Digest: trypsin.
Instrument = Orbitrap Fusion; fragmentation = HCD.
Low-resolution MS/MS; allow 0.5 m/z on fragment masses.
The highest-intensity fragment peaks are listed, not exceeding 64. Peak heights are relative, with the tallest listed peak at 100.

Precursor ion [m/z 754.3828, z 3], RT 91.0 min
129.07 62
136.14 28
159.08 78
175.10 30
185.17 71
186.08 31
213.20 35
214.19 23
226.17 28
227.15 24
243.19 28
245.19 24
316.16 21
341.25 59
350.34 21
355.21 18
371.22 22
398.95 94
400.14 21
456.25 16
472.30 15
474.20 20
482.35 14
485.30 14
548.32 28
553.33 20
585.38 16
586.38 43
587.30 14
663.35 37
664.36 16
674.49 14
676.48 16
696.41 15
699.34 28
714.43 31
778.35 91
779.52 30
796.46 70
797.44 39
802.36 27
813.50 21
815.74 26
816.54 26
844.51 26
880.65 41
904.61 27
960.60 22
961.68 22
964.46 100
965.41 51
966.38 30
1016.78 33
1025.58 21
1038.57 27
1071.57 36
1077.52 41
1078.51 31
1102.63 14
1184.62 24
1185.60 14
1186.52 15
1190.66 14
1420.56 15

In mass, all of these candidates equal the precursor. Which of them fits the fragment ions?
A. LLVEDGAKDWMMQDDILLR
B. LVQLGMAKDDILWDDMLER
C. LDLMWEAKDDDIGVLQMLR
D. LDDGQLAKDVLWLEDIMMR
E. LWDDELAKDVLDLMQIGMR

B fits best. b and y ions matched to peaks: 3 for A, 15 for B, 6 for C, 3 for D and 4 for E.

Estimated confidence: 0.99
Matched peaks: 964.46 (y7+); 778.35 (y6+); 159.08 (imm W); 185.17 (a2+); 341.25 (b3+); 965.41 (y7+ M+1); 1077.52 (y8+); 663.35 (y5+); 1071.57 (b10+); 213.20 (b2+); 1078.51 (y8+ M+1); 175.10 (y1+); 779.52 (y6+ M+1); 548.32 (y4+); 904.61 (y15++); 1184.62 (b11+); 813.50 (a8+); 664.36 (y5+ M+1); 696.41 (b7-NH3+); 1420.56 (y11+); 1190.66 (y9+); 1185.60 (b11+ M+1)